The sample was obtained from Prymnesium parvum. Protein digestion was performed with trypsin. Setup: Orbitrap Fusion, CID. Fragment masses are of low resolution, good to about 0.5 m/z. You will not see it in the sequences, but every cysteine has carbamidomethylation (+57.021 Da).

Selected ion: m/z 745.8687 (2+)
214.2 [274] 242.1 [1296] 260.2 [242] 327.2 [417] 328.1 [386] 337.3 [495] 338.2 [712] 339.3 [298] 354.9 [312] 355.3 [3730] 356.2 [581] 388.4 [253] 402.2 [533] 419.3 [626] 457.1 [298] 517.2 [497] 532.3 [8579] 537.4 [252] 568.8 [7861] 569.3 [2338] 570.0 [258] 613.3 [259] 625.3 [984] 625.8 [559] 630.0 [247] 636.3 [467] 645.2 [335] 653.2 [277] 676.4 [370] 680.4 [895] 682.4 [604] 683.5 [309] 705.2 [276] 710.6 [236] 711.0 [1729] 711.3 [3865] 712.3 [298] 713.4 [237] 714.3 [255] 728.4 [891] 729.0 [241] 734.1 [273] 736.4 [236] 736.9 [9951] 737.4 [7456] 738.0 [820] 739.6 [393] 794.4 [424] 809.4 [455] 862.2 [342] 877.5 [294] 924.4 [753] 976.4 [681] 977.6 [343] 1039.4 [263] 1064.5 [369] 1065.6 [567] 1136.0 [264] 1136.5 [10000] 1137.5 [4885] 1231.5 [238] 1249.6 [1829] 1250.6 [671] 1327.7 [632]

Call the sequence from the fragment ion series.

From precursor m/z 745.8687 and charge 2+, the neutral mass comes to 1489.723 Da.

The y-ion series, read from the C-terminus, with a start of 19.018 (water plus a proton):
y2 260.2: +241.2 = possibly K/Q + L/I (order not shown)
y3 388.4: +128.2 = K/Q
y4 517.2: +128.8 = E
y5 680.4: +163.2 = Y
y6 809.4: +129.0 = E
y7 924.4: +115.0 = D
y8 1039.4: +115.0 = D
y9 1136.5: +97.1 = P
y10 1249.6: +113.1 = L/I
The gap from the last y ion to the whole peptide (MH+) is 241.1, which corresponds to possibly K/Q + L/I (order not shown)

From the N-terminus, the b series, with one proton (1.007) as its origin:
b2 242.1: +241.1 = possibly K/Q + L/I (order not shown)
b3 355.3: +113.2 = L/I
b 682.4: +327.1 = a stretch that the mass alone does not identify
b 1231.5: +549.1 = a stretch that the mass alone does not identify
Step from the last b ion to MH+ less water: 241.2 = possibly K/Q + L/I (order not shown)

Reading, N- to C-terminus: {241.1}LPDDEYE(K/Q){241.2} (unresolved stretches are given as masses). L = Leu or Ile.

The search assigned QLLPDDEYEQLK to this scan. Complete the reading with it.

241.1 = QL (calculated 241.143)
241.2 = LK (calculated 241.179)
The peptide's calculated mass is 1489.730 Da.

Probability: 99%
Peak labels: 214.2 -> a(2), 242.1 -> b(2), 260.2 -> y(2), 327.2 -> a(3), 337.3 -> b(3)-H2O, 338.2 -> b(3)-NH3, 355.3 -> b(3), 356.2 -> b(3) isotope, 388.4 -> y(3), 517.2 -> y(4), 568.8 -> y(9) 2+, 625.3 -> y(10) 2+, 680.4 -> y(5), 682.4 -> b(6), 683.5 -> b(6) isotope, 736.9 -> parent-H2O 2+, 794.4 -> b(7)-NH3, 809.4 -> y(6), 924.4 -> y(7), 1039.4 -> y(8), 1136.5 -> y(9), 1137.5 -> y(9) isotope, 1231.5 -> b(10), 1249.6 -> y(10), 1250.6 -> y(10) isotope, 1327.7 -> b(11)-NH3